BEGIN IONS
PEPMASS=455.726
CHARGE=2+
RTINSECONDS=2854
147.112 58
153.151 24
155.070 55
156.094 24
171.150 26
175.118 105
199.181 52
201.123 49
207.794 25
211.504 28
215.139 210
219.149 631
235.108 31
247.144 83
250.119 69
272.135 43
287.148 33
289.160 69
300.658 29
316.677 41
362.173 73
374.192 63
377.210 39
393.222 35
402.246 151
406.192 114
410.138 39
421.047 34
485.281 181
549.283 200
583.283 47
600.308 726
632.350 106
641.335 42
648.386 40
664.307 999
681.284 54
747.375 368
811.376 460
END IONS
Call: VFDM(+15.99)LNR
Probability: 99%
Also possible: none found
Mods: oxidation on M4 | Chemical formula: C39H63N11O12S | Calculated monoisotopic mass: 909.4378 Da | Matched intensity: 79% | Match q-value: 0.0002 | Measured neutral mass: 909.437 Da
Peak labels:
175.118 → y1 +R
289.160 → y2 +N
402.246 → y3 +L
549.283 → y4 +M(+15.99)
664.307 → y5 +D
811.376 → y6 +F
406.192 → y6++
247.144 → b2 +VF
362.173 → b3 +D
272.135 → y2-NH3
485.281 → y4-CH4SO
600.308 → y5-CH4SO
747.375 → y6-CH4SO
374.192 → y6-CH4SO++
219.149 → a2
410.138 → int(FDM(+15.99))

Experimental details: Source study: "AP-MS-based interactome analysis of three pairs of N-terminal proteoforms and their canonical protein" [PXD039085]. Species of origin: Homo sapiens. The study asks whether N-terminal proteoforms (truncated or extended protein variants from the same gene) have interaction partners different from their canonical proteins. FLAG-tagged canonical (full-length) or N-terminal proteoform baits, or an eDHFR-FLAG control, were expressed in HEK293T cells and pulled down with anti-FLAG (AP-MS). This validated Virotrap interactome differences for three bait pairs (MAVS, PAIP1, EIF4A1). Experimental condition: strain: HEK293T; material: cells (anti-FLAG pull-down from lysate); treatment: bait EIF4A1-FLAG canonical (full-length). Digest: trypsin. How were the spectra acquired? On Q Exactive HF, using HCD.